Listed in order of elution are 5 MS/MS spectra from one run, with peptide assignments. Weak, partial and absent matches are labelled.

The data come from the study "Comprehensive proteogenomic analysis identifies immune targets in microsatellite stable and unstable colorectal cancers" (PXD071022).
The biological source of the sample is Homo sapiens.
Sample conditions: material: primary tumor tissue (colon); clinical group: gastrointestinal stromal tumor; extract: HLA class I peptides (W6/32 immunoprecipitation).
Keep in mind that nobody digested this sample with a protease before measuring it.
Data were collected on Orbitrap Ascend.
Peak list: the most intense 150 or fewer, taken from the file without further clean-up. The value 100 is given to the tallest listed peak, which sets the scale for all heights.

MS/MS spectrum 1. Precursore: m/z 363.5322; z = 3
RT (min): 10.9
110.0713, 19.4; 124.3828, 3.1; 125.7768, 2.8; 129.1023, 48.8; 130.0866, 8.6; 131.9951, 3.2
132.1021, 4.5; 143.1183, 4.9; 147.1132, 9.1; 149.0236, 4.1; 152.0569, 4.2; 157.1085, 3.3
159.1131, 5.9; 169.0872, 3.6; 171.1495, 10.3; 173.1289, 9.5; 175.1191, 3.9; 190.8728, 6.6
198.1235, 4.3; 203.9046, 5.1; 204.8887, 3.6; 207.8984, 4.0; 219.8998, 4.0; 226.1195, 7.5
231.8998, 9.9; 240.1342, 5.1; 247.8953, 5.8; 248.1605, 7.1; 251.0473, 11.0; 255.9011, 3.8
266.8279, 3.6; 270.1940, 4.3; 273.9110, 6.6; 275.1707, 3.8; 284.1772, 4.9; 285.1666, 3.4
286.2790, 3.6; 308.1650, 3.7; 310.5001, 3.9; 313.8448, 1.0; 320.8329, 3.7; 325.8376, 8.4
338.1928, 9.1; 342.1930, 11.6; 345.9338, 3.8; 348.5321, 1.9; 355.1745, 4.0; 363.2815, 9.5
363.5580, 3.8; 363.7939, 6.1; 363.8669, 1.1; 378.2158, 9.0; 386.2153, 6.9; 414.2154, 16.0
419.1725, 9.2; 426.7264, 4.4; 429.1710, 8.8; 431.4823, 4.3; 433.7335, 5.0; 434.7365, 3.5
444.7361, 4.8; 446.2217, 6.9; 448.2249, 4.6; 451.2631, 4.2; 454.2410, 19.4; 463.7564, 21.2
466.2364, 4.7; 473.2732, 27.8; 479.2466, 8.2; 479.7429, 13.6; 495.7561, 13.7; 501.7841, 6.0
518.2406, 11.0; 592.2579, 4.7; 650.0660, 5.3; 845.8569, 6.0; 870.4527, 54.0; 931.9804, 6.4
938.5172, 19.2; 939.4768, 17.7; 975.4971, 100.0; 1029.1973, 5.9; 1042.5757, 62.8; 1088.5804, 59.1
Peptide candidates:
- RQEGRKDSL (confidence 0.99)
Marked peaks: y1 132.10 | y6++ 338.19 | b2 285.17 | b6++ 378.22 | b7 870.45 | b8++ 479.25 | b7-H2O++ 426.73 | b8-H2O 939.48 | a3 386.22 | precursor 1088.58

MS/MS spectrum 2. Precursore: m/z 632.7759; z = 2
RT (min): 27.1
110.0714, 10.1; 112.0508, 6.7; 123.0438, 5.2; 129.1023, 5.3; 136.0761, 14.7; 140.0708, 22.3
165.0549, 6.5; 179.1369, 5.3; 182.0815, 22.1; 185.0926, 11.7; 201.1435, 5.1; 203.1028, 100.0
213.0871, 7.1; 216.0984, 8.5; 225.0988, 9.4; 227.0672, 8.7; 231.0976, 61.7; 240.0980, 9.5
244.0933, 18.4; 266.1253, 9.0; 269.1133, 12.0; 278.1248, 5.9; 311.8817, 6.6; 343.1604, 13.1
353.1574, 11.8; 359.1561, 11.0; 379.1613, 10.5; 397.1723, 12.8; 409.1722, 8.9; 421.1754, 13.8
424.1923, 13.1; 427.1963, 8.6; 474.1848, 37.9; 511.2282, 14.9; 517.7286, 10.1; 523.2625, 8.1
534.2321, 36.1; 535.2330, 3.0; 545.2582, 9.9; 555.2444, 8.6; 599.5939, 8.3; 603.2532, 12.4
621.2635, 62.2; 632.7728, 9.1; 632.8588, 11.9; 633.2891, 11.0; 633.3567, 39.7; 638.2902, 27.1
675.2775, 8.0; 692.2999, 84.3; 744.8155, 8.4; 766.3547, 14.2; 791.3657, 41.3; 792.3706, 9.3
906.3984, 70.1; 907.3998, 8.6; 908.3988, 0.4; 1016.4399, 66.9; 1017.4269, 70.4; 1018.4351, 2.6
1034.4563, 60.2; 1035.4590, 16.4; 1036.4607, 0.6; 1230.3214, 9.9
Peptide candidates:
- TEQDVASHQSY (confidence 0.99)
Marked peaks: y1 182.08 | y2 269.11 | y3 397.17 | y4 534.23 | y5 621.26 | y6 692.30 | y7 791.37 | y8 906.40 | y9 1034.46 | y9++ 517.73 | b2 231.10 | b3 359.16 | b4 474.18 | y3-H2O 379.16 | y5-H2O 603.25 | y6-NH3 675.28 | y9-H2O 1016.44 | y9-NH3 1017.43 | b2-H2O 213.09 | b5-H2O 555.24 | a2 203.10 | precursor++ 632.77 | internal-QS 216.10 | internal-SH 225.10 | internal-QD 244.09 | internal-HQ 266.13 | internal-QDV 343.16 | internal-SHQ 353.16 | internal-ASHQ 424.19 | imm. H 110.07 | imm. Y 136.08 | y4 M+1 535.23 | y7 M+1 792.37 | y8 M+1 907.40 | y8 M+2 908.40 | y9-NH3 M+1 1018.44 | y9 M+1 1035.46 | y9 M+2 1036.46

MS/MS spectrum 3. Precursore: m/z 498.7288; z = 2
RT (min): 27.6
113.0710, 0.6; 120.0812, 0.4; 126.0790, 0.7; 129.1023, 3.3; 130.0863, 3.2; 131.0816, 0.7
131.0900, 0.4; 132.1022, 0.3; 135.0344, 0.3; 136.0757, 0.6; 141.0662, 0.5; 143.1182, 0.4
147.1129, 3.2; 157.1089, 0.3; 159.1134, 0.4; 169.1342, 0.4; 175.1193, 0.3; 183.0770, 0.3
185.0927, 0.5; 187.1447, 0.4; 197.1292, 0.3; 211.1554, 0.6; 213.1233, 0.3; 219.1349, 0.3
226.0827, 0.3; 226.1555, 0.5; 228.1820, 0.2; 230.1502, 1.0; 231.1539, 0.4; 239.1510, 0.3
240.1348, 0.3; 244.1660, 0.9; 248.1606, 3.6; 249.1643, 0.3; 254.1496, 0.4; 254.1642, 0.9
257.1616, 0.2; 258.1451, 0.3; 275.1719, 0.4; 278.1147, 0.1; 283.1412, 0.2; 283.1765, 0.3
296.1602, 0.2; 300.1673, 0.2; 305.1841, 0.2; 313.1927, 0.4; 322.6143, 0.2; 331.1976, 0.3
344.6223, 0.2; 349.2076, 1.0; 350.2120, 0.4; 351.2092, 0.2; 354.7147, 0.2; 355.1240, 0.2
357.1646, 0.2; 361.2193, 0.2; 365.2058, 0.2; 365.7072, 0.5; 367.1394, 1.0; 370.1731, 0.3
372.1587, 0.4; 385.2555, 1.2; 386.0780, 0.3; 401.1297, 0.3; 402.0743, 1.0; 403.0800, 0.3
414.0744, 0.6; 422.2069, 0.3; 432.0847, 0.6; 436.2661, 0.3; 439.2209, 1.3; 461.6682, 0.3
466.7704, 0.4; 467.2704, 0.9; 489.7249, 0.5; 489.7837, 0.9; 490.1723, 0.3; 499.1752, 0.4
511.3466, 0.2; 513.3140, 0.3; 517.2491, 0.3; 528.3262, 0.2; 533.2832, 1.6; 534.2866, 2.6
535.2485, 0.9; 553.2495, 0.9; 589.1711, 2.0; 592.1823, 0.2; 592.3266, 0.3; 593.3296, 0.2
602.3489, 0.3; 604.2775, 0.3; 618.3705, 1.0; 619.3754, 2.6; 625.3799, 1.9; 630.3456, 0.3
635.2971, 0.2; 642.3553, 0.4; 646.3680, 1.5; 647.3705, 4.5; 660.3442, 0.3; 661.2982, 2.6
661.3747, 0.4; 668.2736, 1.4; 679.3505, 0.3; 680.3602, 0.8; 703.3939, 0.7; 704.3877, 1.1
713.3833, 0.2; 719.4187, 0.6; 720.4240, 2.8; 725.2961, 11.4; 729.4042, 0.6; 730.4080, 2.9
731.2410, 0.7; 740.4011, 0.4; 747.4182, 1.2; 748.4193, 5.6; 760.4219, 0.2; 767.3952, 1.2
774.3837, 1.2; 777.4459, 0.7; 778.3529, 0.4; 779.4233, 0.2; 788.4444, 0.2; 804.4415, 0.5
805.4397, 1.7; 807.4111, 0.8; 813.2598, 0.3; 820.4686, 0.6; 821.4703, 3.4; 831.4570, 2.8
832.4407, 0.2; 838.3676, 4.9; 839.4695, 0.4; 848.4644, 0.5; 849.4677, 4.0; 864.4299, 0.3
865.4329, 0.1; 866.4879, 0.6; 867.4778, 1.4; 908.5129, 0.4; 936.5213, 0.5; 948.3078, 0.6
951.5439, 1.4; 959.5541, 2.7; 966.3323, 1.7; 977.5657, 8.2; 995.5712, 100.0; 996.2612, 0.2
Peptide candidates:
- GTIGDM(+15.99)MQK (confidence 0.45)
- GTIGDMM(+15.99)QK (confidence 0.40)
Marked peaks (first sequence): y1 147.11 | y2 275.17 | y4 553.25 | y5 668.27 | y6 725.30 | y7 838.37 | y1-H2O 129.10 | y1-NH3 130.09 | y2-H2O 257.16 | y2-NH3 258.15 | y5-CH4SO 604.28 | y6-CH4SO 661.30 | y7-CH4SO 774.38 | b2-H2O 141.07 | b3-H2O 254.15 | a2 131.08 | a3 244.17 | precursor-H2O++ 489.72 | y1-NH3 M+1 131.09
Likely also present: RVYGGLTTK [z=2] - y2 248.16 | y3 349.21 | b5 533.28 | b6 646.37 | b7 747.42 | b8 848.46

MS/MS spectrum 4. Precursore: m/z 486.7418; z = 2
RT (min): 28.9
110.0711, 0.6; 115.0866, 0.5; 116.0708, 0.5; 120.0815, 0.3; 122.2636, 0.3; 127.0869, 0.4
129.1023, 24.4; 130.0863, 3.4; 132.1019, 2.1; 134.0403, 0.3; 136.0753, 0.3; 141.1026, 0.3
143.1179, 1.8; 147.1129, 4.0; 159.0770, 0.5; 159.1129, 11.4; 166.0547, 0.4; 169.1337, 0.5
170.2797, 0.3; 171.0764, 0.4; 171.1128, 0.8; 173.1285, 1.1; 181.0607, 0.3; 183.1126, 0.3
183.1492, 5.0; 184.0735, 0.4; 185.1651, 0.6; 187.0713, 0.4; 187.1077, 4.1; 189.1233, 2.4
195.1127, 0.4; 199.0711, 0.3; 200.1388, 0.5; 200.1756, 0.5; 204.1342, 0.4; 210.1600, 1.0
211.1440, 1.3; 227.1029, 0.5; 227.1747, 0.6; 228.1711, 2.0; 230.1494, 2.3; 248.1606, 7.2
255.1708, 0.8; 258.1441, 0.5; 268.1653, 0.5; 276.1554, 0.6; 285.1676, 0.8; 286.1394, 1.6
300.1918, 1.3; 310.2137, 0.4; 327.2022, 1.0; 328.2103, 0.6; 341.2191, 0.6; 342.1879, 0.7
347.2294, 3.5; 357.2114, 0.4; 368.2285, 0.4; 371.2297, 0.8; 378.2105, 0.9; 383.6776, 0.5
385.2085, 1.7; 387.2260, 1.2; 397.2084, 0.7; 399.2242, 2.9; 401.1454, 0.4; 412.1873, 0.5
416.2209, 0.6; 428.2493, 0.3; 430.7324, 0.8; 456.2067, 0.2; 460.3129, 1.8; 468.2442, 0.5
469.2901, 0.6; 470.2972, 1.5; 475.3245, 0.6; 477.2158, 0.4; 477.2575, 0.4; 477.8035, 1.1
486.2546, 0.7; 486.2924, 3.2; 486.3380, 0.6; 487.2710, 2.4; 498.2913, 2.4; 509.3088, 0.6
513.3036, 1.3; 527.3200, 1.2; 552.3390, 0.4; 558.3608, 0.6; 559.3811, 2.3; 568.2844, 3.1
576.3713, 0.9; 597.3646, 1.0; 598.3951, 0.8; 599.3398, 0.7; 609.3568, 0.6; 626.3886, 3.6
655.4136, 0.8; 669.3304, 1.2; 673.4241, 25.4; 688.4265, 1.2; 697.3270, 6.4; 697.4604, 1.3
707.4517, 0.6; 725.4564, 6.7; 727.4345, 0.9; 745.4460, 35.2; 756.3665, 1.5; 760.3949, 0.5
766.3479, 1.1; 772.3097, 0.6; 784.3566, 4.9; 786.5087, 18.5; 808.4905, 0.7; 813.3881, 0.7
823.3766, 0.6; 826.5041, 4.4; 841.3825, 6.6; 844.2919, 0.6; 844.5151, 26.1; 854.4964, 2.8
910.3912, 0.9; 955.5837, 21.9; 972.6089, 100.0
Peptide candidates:
- RQGPEESGL (confidence 0.90)
Marked peaks: y1 132.10 | y2 189.12 | y3 276.16 | b2 285.17 | b3 342.19 | b5 568.28 | b6 697.33 | b7 784.36 | b8 841.38 | y2-H2O 171.11 | y3-H2O 258.14 | b7-H2O 766.35 | b7-H2O++ 383.68 | b8-H2O 823.38 | b8-H2O++ 412.19 | a6 669.33 | a7 756.37 | a8 813.39

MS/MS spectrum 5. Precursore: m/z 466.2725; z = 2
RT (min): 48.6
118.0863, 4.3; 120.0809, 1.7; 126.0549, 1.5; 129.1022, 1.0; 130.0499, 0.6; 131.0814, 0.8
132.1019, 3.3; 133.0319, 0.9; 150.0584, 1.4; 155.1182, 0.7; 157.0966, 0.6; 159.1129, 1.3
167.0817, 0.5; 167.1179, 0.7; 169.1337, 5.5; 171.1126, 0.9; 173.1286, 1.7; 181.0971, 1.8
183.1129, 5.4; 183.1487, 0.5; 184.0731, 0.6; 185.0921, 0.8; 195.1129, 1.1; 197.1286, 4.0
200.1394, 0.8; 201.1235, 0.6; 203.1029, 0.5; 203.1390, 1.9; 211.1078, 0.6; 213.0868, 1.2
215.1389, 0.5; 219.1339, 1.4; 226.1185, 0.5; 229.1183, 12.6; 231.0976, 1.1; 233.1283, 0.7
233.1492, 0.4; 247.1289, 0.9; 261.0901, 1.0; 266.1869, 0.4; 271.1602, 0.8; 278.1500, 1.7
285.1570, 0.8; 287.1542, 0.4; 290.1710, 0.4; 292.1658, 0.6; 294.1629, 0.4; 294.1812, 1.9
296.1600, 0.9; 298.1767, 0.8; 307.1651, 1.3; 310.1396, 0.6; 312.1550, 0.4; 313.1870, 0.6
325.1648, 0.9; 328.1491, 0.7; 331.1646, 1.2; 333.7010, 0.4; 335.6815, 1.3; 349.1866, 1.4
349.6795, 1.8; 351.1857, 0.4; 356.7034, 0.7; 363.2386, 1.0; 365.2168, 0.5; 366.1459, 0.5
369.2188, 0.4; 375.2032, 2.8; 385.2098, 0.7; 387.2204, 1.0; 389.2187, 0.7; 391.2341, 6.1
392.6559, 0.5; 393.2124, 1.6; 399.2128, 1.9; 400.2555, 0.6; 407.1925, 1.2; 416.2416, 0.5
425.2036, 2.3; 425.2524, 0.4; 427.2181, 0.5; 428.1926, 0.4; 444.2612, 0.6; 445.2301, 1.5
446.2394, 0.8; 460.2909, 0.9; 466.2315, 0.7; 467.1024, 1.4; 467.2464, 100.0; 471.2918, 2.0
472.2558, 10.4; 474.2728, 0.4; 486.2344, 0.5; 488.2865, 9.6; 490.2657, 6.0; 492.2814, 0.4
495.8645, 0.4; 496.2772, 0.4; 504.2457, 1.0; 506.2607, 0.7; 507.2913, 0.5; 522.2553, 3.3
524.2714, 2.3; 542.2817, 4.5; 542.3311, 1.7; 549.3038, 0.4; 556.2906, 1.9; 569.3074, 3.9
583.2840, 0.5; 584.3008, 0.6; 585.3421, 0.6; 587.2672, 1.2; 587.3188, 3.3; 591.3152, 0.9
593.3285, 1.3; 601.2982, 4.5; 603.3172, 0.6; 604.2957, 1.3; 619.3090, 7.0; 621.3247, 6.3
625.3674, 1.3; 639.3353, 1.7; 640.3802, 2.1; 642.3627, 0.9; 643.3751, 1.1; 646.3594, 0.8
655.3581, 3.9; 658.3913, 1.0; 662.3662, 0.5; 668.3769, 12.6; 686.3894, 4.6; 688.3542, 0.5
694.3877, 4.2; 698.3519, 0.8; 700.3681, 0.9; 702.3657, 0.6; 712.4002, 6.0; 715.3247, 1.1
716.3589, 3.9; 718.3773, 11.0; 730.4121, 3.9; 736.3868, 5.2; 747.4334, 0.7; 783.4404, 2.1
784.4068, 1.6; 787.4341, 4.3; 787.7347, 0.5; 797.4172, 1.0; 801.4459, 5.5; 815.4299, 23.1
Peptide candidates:
- RIATPFQV (confidence 0.80)
- other (confidence 0.20)
Marked peaks: y1 118.09 | y3 393.21 | y4 490.27 | y5 591.32 | y2-NH3 229.12 | y3-H2O 375.20 | y4-H2O 472.26 | b4-NH3 425.25 | imm. F 120.08
Likely also present: VPPPPPTEV [z=2] - b2 197.13 | y2 247.13 | b3 294.18 | b4 391.23 | y4 445.23 | b5 488.29 | y5 542.28 | b6 585.34 | y6 639.34 | b7 686.39 | y7 736.39 | b8 815.43